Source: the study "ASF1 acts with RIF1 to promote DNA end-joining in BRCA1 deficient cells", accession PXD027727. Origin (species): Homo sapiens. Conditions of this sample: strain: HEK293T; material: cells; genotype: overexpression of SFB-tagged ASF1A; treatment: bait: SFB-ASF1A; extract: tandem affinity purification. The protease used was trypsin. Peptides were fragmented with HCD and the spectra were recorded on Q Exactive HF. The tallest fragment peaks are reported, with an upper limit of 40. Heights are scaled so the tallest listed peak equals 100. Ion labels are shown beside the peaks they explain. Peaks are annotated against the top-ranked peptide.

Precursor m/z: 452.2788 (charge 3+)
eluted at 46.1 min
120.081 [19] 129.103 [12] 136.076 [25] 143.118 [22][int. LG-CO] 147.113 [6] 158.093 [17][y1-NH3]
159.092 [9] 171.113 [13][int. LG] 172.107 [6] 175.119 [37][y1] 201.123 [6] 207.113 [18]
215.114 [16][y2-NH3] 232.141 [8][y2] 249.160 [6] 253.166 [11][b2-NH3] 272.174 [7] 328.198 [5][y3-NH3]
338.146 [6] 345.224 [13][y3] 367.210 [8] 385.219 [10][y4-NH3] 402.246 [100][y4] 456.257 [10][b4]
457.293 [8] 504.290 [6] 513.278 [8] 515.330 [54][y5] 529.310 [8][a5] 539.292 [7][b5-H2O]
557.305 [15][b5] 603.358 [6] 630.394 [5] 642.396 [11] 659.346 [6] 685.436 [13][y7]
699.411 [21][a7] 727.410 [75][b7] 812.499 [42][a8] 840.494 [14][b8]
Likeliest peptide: IRGETLGIIGLGR
Probability correct: 0.99
Calculated monoisotopic mass: 1353.8092 Da; Mass error: +3.9 ppm; Bond coverage: 9 of 12; Stretches of unproven order: I1-E4